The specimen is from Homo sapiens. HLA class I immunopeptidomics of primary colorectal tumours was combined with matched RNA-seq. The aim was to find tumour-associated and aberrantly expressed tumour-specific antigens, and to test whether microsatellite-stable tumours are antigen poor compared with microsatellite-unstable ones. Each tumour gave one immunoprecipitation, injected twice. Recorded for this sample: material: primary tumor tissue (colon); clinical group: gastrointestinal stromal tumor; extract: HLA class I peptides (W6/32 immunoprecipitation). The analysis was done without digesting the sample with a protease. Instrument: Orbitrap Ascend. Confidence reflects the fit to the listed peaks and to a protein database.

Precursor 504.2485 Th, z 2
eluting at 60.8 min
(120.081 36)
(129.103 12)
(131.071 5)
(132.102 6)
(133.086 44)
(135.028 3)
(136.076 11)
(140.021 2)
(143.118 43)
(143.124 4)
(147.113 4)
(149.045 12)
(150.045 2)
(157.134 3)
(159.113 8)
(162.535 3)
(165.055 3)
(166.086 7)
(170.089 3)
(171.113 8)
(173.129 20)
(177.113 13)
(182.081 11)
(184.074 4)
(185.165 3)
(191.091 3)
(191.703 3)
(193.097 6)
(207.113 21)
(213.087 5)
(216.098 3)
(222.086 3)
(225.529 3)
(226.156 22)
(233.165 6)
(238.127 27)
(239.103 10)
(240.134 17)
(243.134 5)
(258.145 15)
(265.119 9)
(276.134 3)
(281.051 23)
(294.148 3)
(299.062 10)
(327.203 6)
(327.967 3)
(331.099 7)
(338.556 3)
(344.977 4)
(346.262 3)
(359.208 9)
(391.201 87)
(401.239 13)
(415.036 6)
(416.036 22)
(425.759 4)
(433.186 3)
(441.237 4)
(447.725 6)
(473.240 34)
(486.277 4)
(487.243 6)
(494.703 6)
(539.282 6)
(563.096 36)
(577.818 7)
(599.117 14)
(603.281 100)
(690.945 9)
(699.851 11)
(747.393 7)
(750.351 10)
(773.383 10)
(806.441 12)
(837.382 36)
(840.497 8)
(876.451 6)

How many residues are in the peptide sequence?
Residues: 9.

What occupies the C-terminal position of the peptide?
Methionine, i.e. M.

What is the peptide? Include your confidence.
GISFPDPKM[+15.9949]
Confidence: strong

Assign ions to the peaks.
120.08 imm. F, 143.12 a2, 171.11 b2, 240.13 b3-H2O, 258.15 b3, 294.15 y2, 327.20 y3-CH4SO, 391.20 y3, 539.28 y5-CH4SO, 603.28 y5, 750.35 y6, 773.38 y7-CH4SO, 837.38 y7

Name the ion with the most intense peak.
Ion y5 is the peak at m/z 603.281: the last 5 residues (PDPKM), charge 1+.